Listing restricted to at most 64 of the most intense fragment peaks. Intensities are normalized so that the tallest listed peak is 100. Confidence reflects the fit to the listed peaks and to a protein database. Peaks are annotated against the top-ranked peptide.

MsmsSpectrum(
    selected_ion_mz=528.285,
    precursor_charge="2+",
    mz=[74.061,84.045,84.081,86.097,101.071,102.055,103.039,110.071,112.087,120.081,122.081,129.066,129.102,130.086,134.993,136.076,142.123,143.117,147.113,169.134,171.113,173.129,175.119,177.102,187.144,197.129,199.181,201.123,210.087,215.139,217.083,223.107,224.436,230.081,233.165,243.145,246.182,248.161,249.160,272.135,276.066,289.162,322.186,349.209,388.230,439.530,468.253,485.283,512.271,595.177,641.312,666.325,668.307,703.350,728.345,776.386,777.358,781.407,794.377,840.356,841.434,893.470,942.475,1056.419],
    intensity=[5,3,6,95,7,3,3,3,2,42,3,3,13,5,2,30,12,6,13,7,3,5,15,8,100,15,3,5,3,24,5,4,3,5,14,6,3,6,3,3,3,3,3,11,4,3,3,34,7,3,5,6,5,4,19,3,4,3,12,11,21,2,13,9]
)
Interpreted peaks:
74.061 → T immonium
84.045 → E-H2O immonium
84.081 → K-NH3 immonium
86.097 → L/I immonium
102.055 → E immonium
129.102 → y1-H2O
130.086 → y1-NH3
136.076 → Y immonium
147.113 → y1
173.129 → internal LS-CO
187.144 → a2
197.129 → b2-H2O
201.123 → internal LS
215.139 → b2
217.083 → internal SE
248.161 → y2
349.209 → y3
512.271 → y4
641.312 → y5
728.345 → y6
841.434 → y7
942.475 → y8
Match: ITLSEYTTK, probability 99%
PTMs: none
Formula: C47H78N10O17
Theoretical neutral mass: 1054.5546 Da
Order taken from the database: none

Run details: Organisms in this study: Chlamydomonas reinhardtii and Saccharomyces cerevisiae. Sample conditions: material: cell lysate; medium: full medium with 2% glucose; extract: GFP-Trap co-immunoprecipitation, on-bead tryptic digest. Enzyme: trypsin. Instrument of acquisition: Q Exactive HF. Peaks come from MaxQuant's processed lists, in which most multiply charged fragments are given as 1+.